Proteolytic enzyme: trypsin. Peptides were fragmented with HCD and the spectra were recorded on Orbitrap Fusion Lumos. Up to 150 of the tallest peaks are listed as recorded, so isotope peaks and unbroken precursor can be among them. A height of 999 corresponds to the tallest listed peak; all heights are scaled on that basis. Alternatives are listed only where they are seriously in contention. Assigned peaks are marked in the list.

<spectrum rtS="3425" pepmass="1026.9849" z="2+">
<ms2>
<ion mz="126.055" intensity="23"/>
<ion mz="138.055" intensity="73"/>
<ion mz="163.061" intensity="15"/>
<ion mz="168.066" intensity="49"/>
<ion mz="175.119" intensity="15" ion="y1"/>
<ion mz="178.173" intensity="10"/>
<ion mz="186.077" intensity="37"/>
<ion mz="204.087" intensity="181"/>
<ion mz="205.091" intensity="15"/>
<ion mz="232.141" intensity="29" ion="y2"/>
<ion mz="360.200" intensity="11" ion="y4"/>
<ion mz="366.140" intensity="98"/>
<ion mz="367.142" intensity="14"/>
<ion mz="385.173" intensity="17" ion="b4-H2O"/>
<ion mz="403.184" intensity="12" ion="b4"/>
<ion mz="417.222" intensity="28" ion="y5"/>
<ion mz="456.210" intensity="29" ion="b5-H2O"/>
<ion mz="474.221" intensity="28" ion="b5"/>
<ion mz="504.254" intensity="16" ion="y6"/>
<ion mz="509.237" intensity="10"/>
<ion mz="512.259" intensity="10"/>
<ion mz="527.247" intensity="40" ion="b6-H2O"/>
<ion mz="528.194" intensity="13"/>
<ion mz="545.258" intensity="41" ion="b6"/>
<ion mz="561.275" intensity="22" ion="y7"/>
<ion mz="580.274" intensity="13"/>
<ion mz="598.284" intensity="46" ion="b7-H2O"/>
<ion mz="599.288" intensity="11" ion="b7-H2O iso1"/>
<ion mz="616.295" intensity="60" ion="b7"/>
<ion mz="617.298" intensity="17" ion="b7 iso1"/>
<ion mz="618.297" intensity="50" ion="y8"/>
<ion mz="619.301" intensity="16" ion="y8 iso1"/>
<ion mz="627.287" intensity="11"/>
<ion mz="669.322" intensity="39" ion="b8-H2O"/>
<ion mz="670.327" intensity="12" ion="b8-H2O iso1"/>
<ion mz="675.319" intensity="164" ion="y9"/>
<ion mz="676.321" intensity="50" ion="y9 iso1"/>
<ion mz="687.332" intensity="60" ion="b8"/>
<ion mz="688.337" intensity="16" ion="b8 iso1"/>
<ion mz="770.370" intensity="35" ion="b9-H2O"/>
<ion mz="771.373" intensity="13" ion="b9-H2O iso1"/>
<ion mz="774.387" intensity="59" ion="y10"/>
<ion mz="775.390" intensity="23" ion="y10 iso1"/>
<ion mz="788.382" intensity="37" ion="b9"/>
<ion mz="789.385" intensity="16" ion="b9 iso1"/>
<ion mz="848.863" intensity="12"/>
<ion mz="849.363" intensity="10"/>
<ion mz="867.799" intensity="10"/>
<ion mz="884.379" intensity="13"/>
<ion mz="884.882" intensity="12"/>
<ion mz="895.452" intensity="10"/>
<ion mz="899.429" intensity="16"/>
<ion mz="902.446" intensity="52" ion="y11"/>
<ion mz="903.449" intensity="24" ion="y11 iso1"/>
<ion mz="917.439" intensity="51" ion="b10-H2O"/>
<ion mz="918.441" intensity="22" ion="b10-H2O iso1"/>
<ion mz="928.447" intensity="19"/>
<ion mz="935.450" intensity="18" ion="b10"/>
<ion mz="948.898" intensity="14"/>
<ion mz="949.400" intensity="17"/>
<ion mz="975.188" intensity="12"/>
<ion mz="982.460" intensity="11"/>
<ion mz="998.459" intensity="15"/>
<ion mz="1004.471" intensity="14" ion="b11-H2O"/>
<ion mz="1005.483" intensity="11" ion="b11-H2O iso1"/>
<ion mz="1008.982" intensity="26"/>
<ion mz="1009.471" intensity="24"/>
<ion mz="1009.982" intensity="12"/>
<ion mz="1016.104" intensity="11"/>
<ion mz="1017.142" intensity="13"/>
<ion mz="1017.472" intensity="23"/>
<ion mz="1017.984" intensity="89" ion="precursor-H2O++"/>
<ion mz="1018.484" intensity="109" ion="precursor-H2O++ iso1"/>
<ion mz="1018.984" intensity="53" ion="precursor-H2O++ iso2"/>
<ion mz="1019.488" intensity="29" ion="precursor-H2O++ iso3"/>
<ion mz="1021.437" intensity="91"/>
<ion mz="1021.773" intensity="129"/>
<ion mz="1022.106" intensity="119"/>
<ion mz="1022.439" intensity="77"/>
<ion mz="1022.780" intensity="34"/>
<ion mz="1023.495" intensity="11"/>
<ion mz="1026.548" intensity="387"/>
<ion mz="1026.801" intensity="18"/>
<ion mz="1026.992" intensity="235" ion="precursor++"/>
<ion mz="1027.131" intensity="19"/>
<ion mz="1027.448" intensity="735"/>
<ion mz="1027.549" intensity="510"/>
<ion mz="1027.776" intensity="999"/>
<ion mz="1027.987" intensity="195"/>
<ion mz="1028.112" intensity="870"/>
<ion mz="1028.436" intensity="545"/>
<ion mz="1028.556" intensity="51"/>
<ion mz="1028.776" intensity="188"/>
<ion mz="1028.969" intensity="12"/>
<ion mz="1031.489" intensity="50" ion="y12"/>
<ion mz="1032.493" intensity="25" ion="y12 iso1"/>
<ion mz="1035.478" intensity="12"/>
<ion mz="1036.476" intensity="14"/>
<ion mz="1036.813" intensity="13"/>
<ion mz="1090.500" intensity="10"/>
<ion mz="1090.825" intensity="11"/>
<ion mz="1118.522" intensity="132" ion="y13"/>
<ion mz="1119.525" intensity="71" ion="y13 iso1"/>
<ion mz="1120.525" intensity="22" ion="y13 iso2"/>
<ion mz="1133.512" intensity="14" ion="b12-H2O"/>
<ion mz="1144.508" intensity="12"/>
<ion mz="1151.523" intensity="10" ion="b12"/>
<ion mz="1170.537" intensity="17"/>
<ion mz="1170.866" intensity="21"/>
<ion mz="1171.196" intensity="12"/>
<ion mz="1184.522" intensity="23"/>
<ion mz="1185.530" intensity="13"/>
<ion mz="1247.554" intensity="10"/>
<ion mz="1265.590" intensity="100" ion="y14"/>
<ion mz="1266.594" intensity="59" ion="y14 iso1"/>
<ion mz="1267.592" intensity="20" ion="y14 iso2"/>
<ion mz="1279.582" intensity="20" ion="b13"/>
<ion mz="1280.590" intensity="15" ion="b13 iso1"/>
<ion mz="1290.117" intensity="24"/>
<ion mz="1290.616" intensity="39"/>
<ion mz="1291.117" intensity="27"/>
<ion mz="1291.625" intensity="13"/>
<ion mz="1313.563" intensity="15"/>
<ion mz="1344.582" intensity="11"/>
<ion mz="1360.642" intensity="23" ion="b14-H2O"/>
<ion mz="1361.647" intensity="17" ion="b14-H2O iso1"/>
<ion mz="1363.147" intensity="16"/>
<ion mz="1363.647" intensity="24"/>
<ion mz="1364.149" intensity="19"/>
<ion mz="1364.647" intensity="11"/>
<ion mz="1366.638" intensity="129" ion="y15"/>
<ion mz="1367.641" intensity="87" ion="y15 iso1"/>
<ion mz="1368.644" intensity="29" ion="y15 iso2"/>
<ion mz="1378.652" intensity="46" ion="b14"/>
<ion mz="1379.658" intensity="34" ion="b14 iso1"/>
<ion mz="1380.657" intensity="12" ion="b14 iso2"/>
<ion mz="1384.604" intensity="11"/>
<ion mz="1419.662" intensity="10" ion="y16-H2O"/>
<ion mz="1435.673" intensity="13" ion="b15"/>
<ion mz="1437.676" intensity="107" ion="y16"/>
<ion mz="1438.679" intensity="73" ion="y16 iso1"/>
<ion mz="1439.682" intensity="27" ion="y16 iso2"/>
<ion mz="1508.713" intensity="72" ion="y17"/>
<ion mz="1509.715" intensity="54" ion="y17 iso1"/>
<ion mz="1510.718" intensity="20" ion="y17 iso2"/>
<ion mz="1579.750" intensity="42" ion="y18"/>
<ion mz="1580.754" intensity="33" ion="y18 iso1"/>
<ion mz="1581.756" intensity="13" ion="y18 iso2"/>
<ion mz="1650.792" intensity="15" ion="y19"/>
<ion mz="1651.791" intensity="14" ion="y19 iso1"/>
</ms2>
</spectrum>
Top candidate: Q[Deamidated]TTAAAAATFSEQVGGGSGGAGR (99%)
Bond coverage: 18 of 22 | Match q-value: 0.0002 | Stretches of unproven order: Q1-A4, G20-A21